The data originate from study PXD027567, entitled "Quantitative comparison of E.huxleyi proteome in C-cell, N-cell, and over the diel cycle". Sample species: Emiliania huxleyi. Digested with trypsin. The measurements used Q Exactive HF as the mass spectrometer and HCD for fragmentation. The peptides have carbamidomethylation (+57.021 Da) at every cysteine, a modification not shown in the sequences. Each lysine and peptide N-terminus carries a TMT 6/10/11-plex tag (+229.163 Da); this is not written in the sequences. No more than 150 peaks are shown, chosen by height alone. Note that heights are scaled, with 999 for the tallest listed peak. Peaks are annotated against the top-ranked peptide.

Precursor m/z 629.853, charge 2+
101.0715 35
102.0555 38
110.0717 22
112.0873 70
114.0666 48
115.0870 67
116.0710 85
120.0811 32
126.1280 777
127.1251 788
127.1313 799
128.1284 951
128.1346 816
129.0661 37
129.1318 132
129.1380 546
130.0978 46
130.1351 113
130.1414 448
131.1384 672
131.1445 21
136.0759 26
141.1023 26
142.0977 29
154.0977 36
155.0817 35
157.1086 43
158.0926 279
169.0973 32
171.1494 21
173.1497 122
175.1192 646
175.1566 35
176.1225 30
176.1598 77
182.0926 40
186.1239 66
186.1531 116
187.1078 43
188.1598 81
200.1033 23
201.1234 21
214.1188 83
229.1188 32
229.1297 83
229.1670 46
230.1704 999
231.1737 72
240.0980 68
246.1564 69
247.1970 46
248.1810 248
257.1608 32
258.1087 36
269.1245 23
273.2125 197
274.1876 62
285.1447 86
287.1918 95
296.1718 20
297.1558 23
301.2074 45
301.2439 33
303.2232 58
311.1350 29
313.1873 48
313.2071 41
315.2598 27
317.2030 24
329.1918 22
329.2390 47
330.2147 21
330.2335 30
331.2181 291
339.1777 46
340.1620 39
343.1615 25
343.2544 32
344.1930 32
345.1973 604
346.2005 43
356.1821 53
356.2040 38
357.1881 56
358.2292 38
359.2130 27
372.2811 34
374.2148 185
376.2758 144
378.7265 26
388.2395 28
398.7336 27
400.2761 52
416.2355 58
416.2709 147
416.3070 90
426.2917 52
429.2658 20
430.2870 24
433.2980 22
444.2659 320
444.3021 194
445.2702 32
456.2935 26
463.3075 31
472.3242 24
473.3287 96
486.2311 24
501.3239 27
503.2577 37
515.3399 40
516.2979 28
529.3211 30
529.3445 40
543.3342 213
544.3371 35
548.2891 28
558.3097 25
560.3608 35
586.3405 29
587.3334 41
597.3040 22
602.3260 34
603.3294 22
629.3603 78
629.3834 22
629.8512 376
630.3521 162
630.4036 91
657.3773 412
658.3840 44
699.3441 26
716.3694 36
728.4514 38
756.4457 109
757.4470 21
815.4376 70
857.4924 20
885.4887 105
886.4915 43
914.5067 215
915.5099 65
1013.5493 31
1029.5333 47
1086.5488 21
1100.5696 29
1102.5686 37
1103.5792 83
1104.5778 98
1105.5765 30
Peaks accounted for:
101.0715,Q immonium
102.0555,E immonium
112.0873,R-17 immonium
126.1280,reporter ion
127.1251,reporter ion
127.1313,reporter ion
128.1284,reporter ion
128.1346,reporter ion
129.1318,reporter ion
129.1380,reporter ion
130.1351,reporter ion
130.1414,reporter ion
131.1384,reporter ion
131.1445,reporter ion
157.1086,y1-18
158.0926,y1-17
175.1192,y1
176.1225,y1 iso1
229.1297,y2-17
230.1704,intact tag
231.1737,intact tag iso1
246.1564,y2
313.1873,internal VVN
317.2030,a1
343.1615,internal NVE
345.1973,b1
346.2005,b1 iso1
356.2040,y3-18
357.1881,y3-17
374.2148,y3
416.2709,a2
444.2659,b2
445.2702,b2 iso1
486.2311,y4-17
503.2577,y4
515.3399,a3
543.3342,b3
544.3371,b3 iso1
602.3260,y5
603.3294,y5 iso1
629.3834,a4
629.8512,p(2+)
630.3521,p(2+) iso1
657.3773,b4
658.3840,b4 iso1
699.3441,y6-17
716.3694,y6
728.4514,a5
756.4457,b5
757.4470,b5 iso1
815.4376,y7
857.4924,a6
885.4887,b6
886.4915,b6 iso1
914.5067,y8
915.5099,y8 iso1
1013.5493,b7
Match: DVVNVEQAR, 99%
Calculated monoisotopic mass: 1257.6880 Da | Bond coverage: 8 of 8 | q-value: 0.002 | Protein: pyridoxal 5'-phosphate synthase (glutamine hydrolyzing) (EMIHUDRAFT_426056, R1BXE3) | Protein positions: 25-33 | Organism: Emiliania huxleyi | Precursor neutral mass: 1257.691 Da | Specificity: one end was not made by the enzyme